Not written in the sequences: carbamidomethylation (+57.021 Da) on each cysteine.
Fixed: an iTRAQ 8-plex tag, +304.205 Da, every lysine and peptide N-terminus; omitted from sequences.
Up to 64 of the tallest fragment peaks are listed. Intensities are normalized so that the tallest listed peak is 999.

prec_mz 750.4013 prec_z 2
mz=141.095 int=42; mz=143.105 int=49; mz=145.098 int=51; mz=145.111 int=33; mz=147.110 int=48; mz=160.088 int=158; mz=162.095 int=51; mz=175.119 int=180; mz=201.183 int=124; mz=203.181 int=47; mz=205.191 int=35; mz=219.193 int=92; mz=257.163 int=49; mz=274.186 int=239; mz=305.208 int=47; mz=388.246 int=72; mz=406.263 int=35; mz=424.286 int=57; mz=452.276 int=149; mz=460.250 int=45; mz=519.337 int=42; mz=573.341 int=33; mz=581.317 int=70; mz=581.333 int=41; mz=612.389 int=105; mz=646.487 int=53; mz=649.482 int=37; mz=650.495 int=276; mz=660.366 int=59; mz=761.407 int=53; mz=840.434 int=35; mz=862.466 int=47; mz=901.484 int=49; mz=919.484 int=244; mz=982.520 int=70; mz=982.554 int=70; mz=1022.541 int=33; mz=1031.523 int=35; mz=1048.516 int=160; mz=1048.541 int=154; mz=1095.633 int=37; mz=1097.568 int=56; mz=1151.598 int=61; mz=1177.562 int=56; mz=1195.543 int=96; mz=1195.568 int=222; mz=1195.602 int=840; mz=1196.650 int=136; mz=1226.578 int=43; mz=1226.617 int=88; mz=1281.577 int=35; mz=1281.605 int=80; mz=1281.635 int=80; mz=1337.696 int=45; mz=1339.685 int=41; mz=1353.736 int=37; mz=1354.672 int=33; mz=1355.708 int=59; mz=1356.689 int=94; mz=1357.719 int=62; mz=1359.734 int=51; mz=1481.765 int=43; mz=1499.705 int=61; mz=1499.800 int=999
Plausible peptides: {"FEGTTSLGEVR": "almost certain"}
Chemical formula: C58[13C]7H106N17[15N]O22
Backbone bonds with an ion: 10 of 10
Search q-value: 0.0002
Protein match: Vacuolar protein sorting-associated protein 26B (Vps26b, Q8C0E2)
Protein positions: 314-324
Protein's organism: Mus musculus
Order not fixed by the main ion series: none
Annotation: 175.12 y1 +R, 274.19 y2 +V, 460.25 y4 +GE, 573.34 y5 +L, 660.37 y6 +S, 761.41 y7 +T, 862.47 y8 +T, 919.48 y9 +G, 1048.52 y10 +E, 452.28 b1 +F, 581.32 b2 +E, 840.43 b5 +GTT, 1097.57 b8 +SLG, 1226.62 b9 +E, 257.16 y2-NH3, 901.48 y9-H2O, 1022.54 b7-H2O, 424.29 a1, 1499.80 prec

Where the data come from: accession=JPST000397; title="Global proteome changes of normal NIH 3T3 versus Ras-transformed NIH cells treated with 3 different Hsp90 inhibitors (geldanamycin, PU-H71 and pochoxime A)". The sample was sourced from Mus musculus. Recorded for this sample: material: cultured fibroblast cells; time: 24 h treatment; medium: DMEM with 10% fetal bovine serum; mixed in run: normal NIH-3T3 and Ras-transformed NIH-3T3 cells treated with vehicle (DMSO), geldanamycin, PU-H71 or pochoxime A. The protease used was trypsin. The instrument was TripleTOF 5600.